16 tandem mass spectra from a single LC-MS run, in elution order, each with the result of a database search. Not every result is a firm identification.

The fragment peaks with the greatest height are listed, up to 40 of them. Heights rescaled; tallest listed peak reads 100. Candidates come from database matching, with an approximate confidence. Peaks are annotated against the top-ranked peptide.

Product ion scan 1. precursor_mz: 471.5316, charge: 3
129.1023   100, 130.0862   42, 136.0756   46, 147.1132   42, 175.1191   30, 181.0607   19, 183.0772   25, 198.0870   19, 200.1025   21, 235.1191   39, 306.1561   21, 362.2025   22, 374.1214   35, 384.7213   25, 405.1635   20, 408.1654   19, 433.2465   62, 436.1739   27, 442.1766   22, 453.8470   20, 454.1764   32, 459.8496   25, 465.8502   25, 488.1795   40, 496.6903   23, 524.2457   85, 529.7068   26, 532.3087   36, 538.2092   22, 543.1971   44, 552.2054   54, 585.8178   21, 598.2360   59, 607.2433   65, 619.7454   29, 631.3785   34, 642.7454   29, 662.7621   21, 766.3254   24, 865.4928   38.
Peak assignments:
m/z 129.10: y1-H2O
m/z 130.09: y1-NH3
m/z 136.08: imm(Y)
m/z 147.11: y1
m/z 183.08: b2-NH3
m/z 200.10: b2
m/z 374.12: b6++
m/z 405.16: y9+++
m/z 465.85: precursor-NH3+++
m/z 488.18: b8++
m/z 529.71: y8-H2O++
m/z 543.20: b9-H2O++
m/z 552.21: b9++
m/z 598.24: y9-H2O++
m/z 607.24: y9++
m/z 662.76: y10-NH3++
Proposed peptides: {"AQHEDQVEQYK + a calcium ion in place of two protons (+37.947 Da) (site open)": "strong, 90%"}

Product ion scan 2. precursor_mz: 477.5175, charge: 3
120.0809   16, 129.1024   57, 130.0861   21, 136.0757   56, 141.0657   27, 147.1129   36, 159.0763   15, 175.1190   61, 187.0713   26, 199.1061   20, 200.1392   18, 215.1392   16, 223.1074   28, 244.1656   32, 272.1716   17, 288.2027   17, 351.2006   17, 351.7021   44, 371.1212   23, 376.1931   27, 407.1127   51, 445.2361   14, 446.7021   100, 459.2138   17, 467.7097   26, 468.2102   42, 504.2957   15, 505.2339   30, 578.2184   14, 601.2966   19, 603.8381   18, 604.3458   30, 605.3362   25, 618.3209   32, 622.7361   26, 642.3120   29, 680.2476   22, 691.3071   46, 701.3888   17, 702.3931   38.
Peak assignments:
m/z 159.08: a2
m/z 175.12: y1
m/z 187.07: b2
m/z 376.19: y3
m/z 505.23: y4
m/z 578.22: y10-H2O++
m/z 601.30: y5-NH3
m/z 618.32: y5
m/z 622.74: y11++
m/z 680.25: y12++
Proposed peptides: {"ADAEGESDLENSR, carrying a calcium ion in place of two protons (+37.947 Da) at an undetermined site": "strong, 90%"}

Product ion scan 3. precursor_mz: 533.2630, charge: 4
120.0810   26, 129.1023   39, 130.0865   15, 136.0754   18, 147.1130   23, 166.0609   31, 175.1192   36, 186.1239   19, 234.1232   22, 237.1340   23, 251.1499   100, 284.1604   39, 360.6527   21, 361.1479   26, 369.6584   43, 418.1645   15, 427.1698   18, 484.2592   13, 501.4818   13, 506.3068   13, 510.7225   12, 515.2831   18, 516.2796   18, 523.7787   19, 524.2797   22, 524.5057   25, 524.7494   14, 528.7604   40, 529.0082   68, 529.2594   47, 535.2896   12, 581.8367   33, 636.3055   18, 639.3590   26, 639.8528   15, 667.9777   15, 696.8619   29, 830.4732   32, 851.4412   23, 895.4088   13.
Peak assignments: none
Proposed peptides: no reliable match

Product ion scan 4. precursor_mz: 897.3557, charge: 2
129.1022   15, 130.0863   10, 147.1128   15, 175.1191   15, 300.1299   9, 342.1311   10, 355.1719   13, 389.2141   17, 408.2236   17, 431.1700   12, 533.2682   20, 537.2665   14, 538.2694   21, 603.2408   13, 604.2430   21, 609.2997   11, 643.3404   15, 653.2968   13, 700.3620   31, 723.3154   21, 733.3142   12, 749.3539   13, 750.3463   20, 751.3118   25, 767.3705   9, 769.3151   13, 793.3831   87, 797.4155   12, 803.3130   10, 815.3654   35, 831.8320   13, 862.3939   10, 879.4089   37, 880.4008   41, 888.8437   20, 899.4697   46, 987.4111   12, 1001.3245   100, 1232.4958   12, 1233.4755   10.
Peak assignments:
m/z 129.10: y1-H2O
m/z 130.09: y1-NH3
m/z 147.11: y1
m/z 389.21: y4
m/z 431.17: b6
m/z 533.27: y6
m/z 793.38: y8
m/z 831.83: y18++
m/z 888.84: precursor-NH3++
m/z 987.41: y10
m/z 1001.32: b11
m/z 1232.50: y12
Proposed peptides: {"MGGGGAMNMGDPYGSGGQK + a sodium ion in place of a proton (+21.982 Da) (site open)": "strong, 90%"}

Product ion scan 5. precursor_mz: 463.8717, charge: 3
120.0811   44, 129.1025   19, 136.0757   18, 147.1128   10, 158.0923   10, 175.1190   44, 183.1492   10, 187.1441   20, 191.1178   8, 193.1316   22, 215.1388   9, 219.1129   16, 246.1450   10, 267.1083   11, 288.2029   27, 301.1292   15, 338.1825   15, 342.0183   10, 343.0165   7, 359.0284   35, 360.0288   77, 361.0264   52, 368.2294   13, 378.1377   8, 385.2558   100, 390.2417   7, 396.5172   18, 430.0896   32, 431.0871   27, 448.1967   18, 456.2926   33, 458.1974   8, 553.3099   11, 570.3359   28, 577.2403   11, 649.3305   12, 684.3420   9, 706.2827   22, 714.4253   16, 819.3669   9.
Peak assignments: none
Proposed peptides: no reliable match

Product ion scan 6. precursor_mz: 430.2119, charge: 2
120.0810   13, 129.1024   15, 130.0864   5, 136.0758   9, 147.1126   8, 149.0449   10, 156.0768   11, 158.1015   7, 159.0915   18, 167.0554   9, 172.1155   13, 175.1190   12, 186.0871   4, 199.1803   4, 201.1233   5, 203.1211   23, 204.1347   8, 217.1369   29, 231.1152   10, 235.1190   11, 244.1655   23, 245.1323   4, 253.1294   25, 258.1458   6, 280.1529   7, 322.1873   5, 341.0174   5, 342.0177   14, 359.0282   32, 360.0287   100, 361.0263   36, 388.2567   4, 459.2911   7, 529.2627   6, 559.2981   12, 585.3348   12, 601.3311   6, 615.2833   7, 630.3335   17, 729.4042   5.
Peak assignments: none
Proposed peptides: no peptide assigned

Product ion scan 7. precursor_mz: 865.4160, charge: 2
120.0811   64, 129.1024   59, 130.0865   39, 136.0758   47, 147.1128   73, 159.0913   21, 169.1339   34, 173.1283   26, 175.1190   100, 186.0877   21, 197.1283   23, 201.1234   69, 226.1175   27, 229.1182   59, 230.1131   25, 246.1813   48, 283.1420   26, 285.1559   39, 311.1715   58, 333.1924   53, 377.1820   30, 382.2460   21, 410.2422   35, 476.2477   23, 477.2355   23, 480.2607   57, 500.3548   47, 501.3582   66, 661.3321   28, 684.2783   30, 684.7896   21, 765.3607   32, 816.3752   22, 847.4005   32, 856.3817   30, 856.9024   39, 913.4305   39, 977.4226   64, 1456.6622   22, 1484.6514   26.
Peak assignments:
m/z 120.08: imm(F)
m/z 129.10: y1-H2O
m/z 130.09: y1-NH3
m/z 147.11: y1
m/z 173.13: a2
m/z 201.12: b2
m/z 246.18: y2
m/z 477.24: b4
m/z 765.36: y13++
m/z 856.90: precursor-NH3++
m/z 1456.66: a13
m/z 1484.65: b13
Proposed peptides: {"VTFEADENENITVVK with a sodium ion in place of a proton (+21.982 Da) (unlocalised)": "weak, 40%"}

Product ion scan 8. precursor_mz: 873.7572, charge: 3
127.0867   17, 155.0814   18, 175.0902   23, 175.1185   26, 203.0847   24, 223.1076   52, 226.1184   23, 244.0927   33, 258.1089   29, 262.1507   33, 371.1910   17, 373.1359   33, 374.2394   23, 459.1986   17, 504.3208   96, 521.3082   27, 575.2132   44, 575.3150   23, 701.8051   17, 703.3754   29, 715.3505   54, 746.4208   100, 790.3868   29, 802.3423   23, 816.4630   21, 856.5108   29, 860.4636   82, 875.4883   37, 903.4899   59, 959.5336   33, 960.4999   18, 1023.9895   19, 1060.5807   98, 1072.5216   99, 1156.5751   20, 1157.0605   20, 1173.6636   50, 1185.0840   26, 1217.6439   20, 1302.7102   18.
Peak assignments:
m/z 175.12: y1
m/z 223.11: a2
m/z 226.12: GPA internal
m/z 262.15: y2
m/z 575.32: y5
m/z 701.81: b14++
m/z 703.38: y6
m/z 790.39: y23+++
m/z 802.34: b16++
m/z 816.46: y7
m/z 903.49: y8
m/z 1023.99: y19++
m/z 1072.52: y20++
m/z 1156.58: y22++
m/z 1185.08: y23++
m/z 1217.64: y11
Proposed peptides: {"SYGPAPGAGHVQEESNLSLQALESR with a sodium ion in place of a proton (+21.982 Da); the site is not settled": "strong, 90%"}

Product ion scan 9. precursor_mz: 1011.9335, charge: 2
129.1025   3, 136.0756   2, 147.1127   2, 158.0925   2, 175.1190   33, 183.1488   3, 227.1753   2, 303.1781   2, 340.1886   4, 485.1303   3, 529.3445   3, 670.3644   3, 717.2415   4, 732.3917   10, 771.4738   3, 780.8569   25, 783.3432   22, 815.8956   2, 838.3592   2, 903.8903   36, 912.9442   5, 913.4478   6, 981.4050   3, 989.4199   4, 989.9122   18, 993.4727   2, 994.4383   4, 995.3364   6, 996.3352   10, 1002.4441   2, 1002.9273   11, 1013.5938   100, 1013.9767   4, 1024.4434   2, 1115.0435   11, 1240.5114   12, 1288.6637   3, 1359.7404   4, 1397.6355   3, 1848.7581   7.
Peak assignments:
m/z 136.08: imm(Y)
m/z 158.09: y1-NH3
m/z 175.12: y1
m/z 485.13: b4
m/z 783.34: y6
m/z 903.89: y15++
m/z 1002.93: precursor-H2O++
m/z 1240.51: b11
Proposed peptides: {"TDMDNQIVVSDYAQMDR, carrying a sodium ion in place of a proton (+21.982 Da) at an undetermined site": "very weak, 30%"}

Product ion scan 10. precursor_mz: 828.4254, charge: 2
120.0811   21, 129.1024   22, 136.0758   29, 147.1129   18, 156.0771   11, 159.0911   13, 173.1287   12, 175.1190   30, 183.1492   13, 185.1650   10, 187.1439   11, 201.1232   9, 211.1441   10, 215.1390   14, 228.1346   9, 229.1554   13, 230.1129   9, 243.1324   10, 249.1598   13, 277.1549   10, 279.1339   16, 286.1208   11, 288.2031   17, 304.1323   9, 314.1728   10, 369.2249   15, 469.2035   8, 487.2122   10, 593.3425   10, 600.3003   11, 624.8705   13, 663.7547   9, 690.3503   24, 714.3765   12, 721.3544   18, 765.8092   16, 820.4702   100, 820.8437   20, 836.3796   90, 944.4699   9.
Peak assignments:
m/z 136.08: imm(Y)
m/z 175.12: y1
m/z 183.15: PL-CO internal
m/z 211.14: PL internal
m/z 249.16: a2
m/z 277.15: b2
m/z 369.22: y3
m/z 690.35: y13++
m/z 721.35: b6
m/z 820.47: y8
m/z 836.38: b7
Proposed peptides: {"IYPLPDDPSVPAPPR plus a sodium ion in place of a proton (+21.982 Da), site not determined": "very weak, 35%"}

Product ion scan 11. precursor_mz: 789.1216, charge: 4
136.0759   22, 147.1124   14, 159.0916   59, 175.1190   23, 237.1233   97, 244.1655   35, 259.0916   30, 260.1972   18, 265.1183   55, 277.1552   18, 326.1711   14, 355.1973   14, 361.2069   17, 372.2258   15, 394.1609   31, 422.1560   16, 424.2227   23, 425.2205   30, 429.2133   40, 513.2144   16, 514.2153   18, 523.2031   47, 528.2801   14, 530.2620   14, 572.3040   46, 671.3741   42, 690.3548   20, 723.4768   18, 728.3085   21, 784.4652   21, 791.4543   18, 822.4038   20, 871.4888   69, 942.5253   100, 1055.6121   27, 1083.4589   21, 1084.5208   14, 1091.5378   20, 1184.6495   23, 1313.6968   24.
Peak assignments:
m/z 159.09: imm(W)
m/z 175.12: y1
m/z 728.31: b6
m/z 822.40: y15++
m/z 1083.46: b9
m/z 1091.54: y19-H2O++
Proposed peptides: {"KEEEPDPEEWQLSGDSTLNTNDLTHLR": "weak, 55%"}

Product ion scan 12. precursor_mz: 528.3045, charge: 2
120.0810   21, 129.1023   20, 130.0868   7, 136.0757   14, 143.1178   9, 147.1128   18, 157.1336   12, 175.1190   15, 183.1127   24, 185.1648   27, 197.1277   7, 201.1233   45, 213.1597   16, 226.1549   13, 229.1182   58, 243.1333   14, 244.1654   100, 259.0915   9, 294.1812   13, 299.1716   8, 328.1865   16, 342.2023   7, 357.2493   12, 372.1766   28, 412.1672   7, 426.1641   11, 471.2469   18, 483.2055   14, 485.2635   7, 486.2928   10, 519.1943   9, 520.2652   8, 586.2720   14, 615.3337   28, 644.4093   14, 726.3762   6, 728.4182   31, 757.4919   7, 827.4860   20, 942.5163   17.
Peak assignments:
m/z 129.10: y1-H2O
m/z 130.09: y1-NH3
m/z 147.11: y1
m/z 185.16: VL-CO internal
m/z 201.12: a2
m/z 213.16: VL internal
m/z 226.15: y2-H2O
m/z 229.12: b2
m/z 243.13: LE internal
m/z 244.17: y2
m/z 259.09: EE internal
m/z 328.19: b3
m/z 342.20: VLE internal
m/z 357.25: y3
m/z 372.18: LEE internal
m/z 471.25: VLEE internal
m/z 485.26: LEEI internal
m/z 486.29: y4
m/z 615.33: y5
m/z 728.42: y6
m/z 827.49: y7
m/z 942.52: y8
Proposed peptides: {"LDVLEEIPK": "very strong, 99%"}
Precursor mass error: +3.2 ppm

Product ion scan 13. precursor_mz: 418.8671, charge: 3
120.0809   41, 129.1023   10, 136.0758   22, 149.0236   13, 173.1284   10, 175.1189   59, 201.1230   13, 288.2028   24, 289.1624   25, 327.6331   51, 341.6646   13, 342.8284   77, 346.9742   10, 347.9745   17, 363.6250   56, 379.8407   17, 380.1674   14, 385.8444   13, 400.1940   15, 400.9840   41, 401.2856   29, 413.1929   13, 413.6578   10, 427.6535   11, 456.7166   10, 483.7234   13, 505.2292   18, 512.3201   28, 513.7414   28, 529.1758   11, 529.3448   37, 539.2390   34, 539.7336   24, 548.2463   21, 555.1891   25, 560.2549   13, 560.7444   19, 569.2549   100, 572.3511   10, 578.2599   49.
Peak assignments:
m/z 175.12: y1
m/z 201.12: a2
m/z 288.20: y2
m/z 341.66: y5++
m/z 342.83: y8+++
m/z 385.84: y9+++
m/z 401.29: y3
m/z 413.19: precursor-NH3+++
m/z 456.72: y7++
m/z 505.23: y8-NH3++
m/z 512.32: y4-NH3
m/z 513.74: y8++
m/z 529.34: y4
m/z 569.25: y9-H2O++
m/z 578.26: y9++
Proposed peptides: {"VENMVDQLLR + a calcium ion in place of two protons (+37.947 Da) (site open)": "strong, 90%"}

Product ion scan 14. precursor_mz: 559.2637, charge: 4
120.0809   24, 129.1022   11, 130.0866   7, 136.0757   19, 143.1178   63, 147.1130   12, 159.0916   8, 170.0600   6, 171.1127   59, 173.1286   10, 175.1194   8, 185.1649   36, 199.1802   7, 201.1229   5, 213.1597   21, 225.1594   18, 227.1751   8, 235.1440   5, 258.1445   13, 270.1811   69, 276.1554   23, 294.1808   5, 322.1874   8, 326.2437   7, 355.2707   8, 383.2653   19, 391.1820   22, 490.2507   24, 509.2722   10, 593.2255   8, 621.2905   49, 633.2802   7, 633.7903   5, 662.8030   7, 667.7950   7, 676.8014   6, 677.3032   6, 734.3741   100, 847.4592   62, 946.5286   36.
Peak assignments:
m/z 120.08: imm(F)
m/z 129.10: y1-H2O
m/z 130.09: y1-NH3
m/z 136.08: imm(Y)
m/z 147.11: y1
m/z 294.18: y2
m/z 509.27: y5
m/z 621.29: y6-NH3
m/z 633.28: b11++
m/z 667.80: b12-H2O++
m/z 676.80: b12++
m/z 677.30: b12++ M+1
Proposed peptides: {"YFHVVIAGPQDSPFEGGTFK with a calcium ion in place of two protons (+37.947 Da) (unlocalised)": "weak, 40%"}

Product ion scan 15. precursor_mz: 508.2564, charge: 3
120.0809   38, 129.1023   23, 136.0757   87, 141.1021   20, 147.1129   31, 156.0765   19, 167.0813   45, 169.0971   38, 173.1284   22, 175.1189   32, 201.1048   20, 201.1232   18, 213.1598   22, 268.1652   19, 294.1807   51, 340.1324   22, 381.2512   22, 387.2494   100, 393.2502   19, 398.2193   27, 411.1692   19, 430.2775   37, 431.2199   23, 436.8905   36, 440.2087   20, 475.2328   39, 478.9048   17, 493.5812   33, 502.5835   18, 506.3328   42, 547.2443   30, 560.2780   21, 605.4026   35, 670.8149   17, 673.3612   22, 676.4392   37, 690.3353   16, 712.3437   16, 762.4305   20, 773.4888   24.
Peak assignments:
m/z 175.12: y1
m/z 430.28: y4
m/z 436.89: y12+++
m/z 475.23: y9-NH3++
m/z 502.58: precursor-NH3+++
m/z 712.34: y13++
Proposed peptides: {"VDQLTAQLADLAAR + a calcium ion in place of two protons (+37.947 Da) (site open)": "very weak, 25%", "RFRPM[Oxidation]DNLSGGEK": "very weak, 10%"}

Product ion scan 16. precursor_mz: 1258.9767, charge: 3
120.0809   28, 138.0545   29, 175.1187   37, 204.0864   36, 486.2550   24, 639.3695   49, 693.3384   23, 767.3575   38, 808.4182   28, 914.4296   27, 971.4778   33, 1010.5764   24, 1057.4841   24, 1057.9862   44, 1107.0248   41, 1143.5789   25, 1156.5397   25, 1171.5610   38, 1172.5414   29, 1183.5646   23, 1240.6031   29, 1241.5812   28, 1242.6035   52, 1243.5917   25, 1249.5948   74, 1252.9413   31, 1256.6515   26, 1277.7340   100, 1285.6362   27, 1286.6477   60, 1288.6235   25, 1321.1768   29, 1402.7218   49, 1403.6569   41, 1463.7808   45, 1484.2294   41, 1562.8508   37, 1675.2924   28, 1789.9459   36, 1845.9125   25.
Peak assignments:
m/z 175.12: y1
m/z 639.37: y12++
m/z 808.42: b7
m/z 971.48: b8
m/z 1010.58: y9
m/z 1057.48: b20++
m/z 1057.99: b20++ M+1
m/z 1107.02: b21++
m/z 1156.54: b22++
m/z 1240.60: b24-H2O++
m/z 1249.59: b24++
m/z 1252.94: precursor-H2O+++
m/z 1256.65: y26++
m/z 1277.73: y12
m/z 1321.18: y27++
m/z 1402.72: y28++
m/z 1463.78: y14
m/z 1484.23: y29++
m/z 1562.85: y15
Proposed peptides: {"ILTVEDHYYEGGIGEAVSSAVVGEPGITVTHLAVNR with a sodium ion in place of a proton (+21.982 Da) (unlocalised)": "weak, 40%"}

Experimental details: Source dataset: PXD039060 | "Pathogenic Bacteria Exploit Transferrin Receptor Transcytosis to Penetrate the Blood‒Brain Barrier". Sample origin: Homo sapiens. Recorded for this sample: strain: HBMEC (human brain microvascular endothelial cells). Digestion protease: trypsin. The fragmentation method was HCD, and the measurements were made on Q Exactive HF.